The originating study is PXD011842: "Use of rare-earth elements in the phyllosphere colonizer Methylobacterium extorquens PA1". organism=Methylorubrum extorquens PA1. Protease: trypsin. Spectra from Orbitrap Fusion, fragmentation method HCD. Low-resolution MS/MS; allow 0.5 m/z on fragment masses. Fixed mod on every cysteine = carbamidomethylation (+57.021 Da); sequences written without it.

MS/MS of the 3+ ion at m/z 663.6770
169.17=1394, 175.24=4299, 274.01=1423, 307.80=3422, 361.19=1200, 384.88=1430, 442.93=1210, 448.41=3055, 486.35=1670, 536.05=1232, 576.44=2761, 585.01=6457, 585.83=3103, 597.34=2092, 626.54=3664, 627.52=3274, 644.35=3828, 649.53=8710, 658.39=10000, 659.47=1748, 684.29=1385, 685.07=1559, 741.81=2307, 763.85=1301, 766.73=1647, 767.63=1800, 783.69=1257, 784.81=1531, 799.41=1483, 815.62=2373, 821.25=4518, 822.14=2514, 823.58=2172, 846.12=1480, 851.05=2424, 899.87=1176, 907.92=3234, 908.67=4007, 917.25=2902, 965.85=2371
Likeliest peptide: RSVDRPVTAADEALFADR
Confidence: 99%
PTMs: none
Mass error: +0.8 ppm
Explained intensity: 41%
Residues whose order the peaks leave open: S2-D4, P6-D11, A16-D17
Annotated peaks: y1 at 175.24, b5(2+) at 307.80, y3 at 361.19, b11(2+) at 585.01, b5-NH3 at 597.34, b12(2+) at 649.53, b13(2+) at 685.07, b14(2+) at 741.81, y14(2+) at 766.73, y7 at 821.25, y7 iso1 at 822.14, b17(2+) at 907.92, y17(2+) at 917.25